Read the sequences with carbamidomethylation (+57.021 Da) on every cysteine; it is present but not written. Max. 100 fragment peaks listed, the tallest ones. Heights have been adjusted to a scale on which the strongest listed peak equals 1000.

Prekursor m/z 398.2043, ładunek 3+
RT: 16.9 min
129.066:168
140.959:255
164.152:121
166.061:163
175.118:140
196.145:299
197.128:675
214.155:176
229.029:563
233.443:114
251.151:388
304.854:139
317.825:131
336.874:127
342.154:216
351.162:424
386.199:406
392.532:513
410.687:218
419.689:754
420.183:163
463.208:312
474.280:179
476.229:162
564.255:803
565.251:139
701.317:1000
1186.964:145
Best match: QILHHTCQR 99%
PTMs: only the fixed ones | Molecular formula: C49H81N19O14S | Precursor mass error: -1.7 ppm | Intensity explained: 61% | Bonds covered: 6 of 8 | Source protein: Syntaxin-binding protein 6 (STXBP6, Q8NFX7) | Protein positions: 124-132 | Observed mass: 1191.591 Da | Peptide ends: one end was not made by the enzyme
Peak labels:
y(1)	175.12
a(2)	214.16
int(LH)	251.15
y(7)(3+)	317.83
y(5)-18(2+)	342.15
y(5)(2+)	351.16
precursor-17(3+)	392.53
y(6)-18(2+)	410.69
y(6)(2+)	419.69
y(3)	463.21
b(4)-18	474.28
y(7)(2+)	476.23
y(4)	564.26
y(5)	701.32

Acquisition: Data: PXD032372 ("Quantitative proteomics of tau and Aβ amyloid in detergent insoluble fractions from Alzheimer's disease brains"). Source organism: Homo sapiens. Digested with trypsin. Which instrument and fragmentation? Orbitrap Eclipse and HCD.